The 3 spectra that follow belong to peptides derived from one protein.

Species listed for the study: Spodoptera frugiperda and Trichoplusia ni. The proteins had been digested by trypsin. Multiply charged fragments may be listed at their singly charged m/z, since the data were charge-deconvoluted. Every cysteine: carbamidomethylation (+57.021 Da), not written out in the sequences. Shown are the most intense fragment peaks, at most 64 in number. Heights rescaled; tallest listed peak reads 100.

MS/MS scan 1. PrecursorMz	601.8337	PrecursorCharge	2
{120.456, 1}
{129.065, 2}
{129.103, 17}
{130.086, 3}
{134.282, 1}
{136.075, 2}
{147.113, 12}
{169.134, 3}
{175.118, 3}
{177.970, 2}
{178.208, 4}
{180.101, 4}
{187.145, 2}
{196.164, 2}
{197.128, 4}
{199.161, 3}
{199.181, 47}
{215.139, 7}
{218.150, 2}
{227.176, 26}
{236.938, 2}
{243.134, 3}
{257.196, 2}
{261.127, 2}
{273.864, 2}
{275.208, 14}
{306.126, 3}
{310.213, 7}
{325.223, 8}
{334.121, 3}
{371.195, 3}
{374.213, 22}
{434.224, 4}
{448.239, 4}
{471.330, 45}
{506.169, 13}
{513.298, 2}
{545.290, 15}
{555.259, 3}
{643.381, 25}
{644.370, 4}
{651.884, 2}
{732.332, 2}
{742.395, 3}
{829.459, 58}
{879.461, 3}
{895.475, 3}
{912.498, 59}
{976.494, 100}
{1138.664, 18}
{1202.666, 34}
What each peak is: 147.113 [y(1) +K], 275.208 [y(2) +K], 471.330 [y(4) +PV], 643.381 [y(6) +GD], 829.459 [y(7) +W], 976.494 [y(8) +M[Oxidation]], 545.290 [y(9)^2 +I], 227.176 [b(2) +LI], 374.213 [b(3) +M[Oxidation]], 732.332 [b(6) +WGD], 129.103 [y(1)-H2O], 130.086 [y(1)-NH3], 257.196 [y(2)-H2O], 912.498 [y(8)-CH4SO], 310.213 [b(3)-CH4SO], 199.181 [a(2)], 1202.666 [precursor], 169.134 [int PV-CO], 197.128 [int PV], 261.127 [int IM[Oxidation]], 306.126 [int M[Oxidation]W-CO], 325.223 [int PVK], 334.121 [int M[Oxidation]W], 506.169 [int M[Oxidation]WGD]
ID: LIM[Oxidation]WGDPVKK (99%)

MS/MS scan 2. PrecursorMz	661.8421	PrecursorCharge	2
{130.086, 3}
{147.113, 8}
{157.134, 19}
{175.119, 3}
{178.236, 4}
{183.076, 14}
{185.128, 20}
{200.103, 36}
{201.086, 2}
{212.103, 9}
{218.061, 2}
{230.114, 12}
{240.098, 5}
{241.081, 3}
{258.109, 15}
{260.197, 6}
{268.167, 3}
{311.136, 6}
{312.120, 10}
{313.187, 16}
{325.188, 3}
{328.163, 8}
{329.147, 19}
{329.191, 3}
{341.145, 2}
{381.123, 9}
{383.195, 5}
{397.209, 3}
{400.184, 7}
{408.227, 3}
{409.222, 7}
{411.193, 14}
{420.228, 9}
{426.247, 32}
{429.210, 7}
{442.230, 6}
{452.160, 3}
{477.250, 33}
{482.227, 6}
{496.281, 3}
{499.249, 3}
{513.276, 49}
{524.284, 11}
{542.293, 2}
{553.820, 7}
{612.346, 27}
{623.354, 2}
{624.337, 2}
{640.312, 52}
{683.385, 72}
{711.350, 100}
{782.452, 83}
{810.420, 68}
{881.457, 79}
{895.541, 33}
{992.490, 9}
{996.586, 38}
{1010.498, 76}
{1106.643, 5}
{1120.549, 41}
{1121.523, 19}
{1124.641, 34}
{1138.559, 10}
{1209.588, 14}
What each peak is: 147.113 [y(1) +K], 260.197 [y(2) +I], 420.228 [y(3) +C], 477.250 [y(4) +G], 640.312 [y(5) +Y], 711.350 [y(6) +A], 810.420 [y(7) +V], 881.457 [y(8) +A], 1010.498 [y(9) +E], 1138.559 [y(10) +Q], 1209.588 [y(11) +A], 185.128 [b(2) +LA], 313.187 [b(3) +Q], 442.230 [b(4) +E], 130.086 [y(1)-NH3], 992.490 [y(9)-H2O], 1120.549 [y(10)-H2O], 1121.523 [y(10)-NH3], 157.134 [a(2)], 183.076 [int EA-H2O], 200.103 [int AQ], 201.086 [int EA], 218.061 [int GC], 230.114 [int QE-CO], 240.098 [int QE-H2O], 258.109 [int QE], 311.136 [int AQE-H2O], 329.147 [int AQE], 381.123 [int YGC], 400.184 [int AQEA], 452.160 [int AYGC]
ID: LAQEAVAYGCIK (99%)

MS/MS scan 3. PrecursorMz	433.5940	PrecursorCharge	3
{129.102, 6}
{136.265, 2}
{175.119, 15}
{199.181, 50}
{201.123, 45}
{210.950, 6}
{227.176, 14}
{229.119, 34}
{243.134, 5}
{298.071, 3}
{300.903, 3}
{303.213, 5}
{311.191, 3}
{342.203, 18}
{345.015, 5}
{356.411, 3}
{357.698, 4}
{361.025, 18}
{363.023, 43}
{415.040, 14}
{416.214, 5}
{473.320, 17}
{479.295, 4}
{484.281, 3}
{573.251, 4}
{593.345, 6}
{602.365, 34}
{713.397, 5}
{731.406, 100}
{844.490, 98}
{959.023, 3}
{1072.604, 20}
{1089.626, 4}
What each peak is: 175.119 [y(1) +R], 303.213 [y(2) +K], 473.320 [y(4) +GL], 602.365 [y(5) +E], 731.406 [y(6) +E], 844.490 [y(7) +L], 479.295 [y(8)^2 +L], 1072.604 [y(9) +D], 593.345 [y(10)^2 +L], 227.176 [b(2) +LL], 342.203 [b(3) +D], 713.397 [y(6)-H2O], 357.698 [y(6)-NH3^2], 199.181 [a(2)], 201.123 [int LD-CO], 229.119 [int LD], 243.134 [int LE]
ID: LLDLLEEGLKR (99%)

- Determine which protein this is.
  Probable arginine--tRNA ligase, cytoplasmic (LOC113497820, A0A7E5VYG1, Trichoplusia ni).

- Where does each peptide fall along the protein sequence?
  LIMWGDPVKK (384-393), LLDLLEEGLKR (486-496), LAQEAVAYGCIK (517-528).

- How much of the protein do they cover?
  The protein has 683 residues and they cover 33 of them (5%).